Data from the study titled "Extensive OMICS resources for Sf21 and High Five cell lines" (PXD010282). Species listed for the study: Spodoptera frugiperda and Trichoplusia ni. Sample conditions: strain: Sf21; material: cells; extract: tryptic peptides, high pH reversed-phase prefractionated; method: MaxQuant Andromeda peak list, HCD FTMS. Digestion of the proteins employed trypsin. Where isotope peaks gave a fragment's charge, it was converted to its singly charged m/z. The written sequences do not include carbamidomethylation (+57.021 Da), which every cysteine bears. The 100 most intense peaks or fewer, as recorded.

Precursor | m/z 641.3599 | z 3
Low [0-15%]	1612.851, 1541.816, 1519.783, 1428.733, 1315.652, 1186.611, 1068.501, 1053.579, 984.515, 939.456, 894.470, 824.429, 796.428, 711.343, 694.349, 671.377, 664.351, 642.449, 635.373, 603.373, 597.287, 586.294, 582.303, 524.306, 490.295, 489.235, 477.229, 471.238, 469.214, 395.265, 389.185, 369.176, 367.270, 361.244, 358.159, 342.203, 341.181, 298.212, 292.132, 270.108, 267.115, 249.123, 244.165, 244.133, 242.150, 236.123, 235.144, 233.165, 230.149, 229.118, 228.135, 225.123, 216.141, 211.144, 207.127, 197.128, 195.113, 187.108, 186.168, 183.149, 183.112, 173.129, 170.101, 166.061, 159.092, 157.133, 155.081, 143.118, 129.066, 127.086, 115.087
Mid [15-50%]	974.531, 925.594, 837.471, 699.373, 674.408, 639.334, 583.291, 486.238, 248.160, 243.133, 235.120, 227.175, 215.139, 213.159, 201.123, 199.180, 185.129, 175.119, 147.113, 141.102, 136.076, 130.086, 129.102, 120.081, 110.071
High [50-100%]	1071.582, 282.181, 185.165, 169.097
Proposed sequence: VLPALLEDPHYALELTK - 0.99
Molecular formula: C90H144N20O26 | Monoisotopic mass: 1921.0561 Da | Bonds covered: 14 of 16
Peak assignments:
- 110.071: imm. H
- 129.102: y1-H2O
- 130.086: y1-NH3
- 136.076: imm. Y
- 147.113: y1
- 185.165: a2
- 186.168: a2 13C
- 213.159: b2
- 230.149: y2-H2O
- 248.160: y2
- 282.181: int(LPA)
- 298.212: int(ALL)
- 358.159: int(LED)
- 361.244: y3
- 395.265: int(LPAL)
- 524.306: int(PALLE)
- 582.303: int(PHYAL)
- 603.373: y5
- 639.334: int(PALLED)
- 674.408: y6
- 711.343: int(PHYALE)
- 837.471: y7
- 974.531: y8
- 1053.579: y9-H2O
- 1071.582: y9
- 1186.611: y10
- 1315.652: y11
- 1428.733: y12
- 1541.816: y13
- 1612.851: y14